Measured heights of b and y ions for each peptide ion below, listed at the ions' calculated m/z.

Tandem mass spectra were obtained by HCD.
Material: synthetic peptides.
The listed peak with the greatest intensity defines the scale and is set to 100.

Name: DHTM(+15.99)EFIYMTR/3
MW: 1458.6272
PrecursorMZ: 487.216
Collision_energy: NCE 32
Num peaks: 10
175.119 19 y1
253.093 7 b2
276.167 14 y2
315.613 8 b5++
407.207 28 y3
501.176 11 b4
570.270 100 y4
630.219 40 b5
683.354 23 y5
777.287 19 b6

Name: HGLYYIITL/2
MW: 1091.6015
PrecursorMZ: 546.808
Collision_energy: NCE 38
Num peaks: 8
132.102 38 y1
195.088 23 b2
233.150 60 y2
308.172 30 b3
471.235 48 b4
634.298 100 b5
747.382 64 b6
860.466 7 b7

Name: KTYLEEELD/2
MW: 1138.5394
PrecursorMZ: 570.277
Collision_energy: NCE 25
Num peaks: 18
134.045 42 y1
230.150 4 b2
247.129 45 y2
318.174 1 b5++
376.171 4 y3
382.695 3 b6++
393.213 5 b3
447.216 18 b7++
503.758 6 b8++
505.214 7 y4
506.297 15 b4
634.257 5 y5
635.340 17 b5
747.341 2 y6
764.383 15 b6
893.425 100 b7
910.404 1 y7
1006.509 27 b8

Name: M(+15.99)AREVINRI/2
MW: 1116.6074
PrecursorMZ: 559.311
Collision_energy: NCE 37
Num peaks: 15
132.102 10 y1
219.080 15 b2
288.203 12 y2
375.181 6 b3
402.246 54 y3
450.275 12 y7++
485.793 73 y8++
493.764 52 b8++
504.223 10 b4
515.330 66 y4
603.292 37 b5
614.398 71 y5
716.376 42 b6
743.441 100 y6
830.419 22 b7

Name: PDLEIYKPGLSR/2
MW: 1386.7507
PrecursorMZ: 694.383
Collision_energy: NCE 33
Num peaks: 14
175.119 64 y1
213.087 56 b2
262.151 6 y2
326.171 34 b3
455.214 67 b4
529.309 100 y5
568.298 9 b5
588.343 23 y10++
607.327 9 b11++
657.404 32 y6
820.468 91 y7
933.552 49 y8
1062.594 24 y9
1213.646 22 b11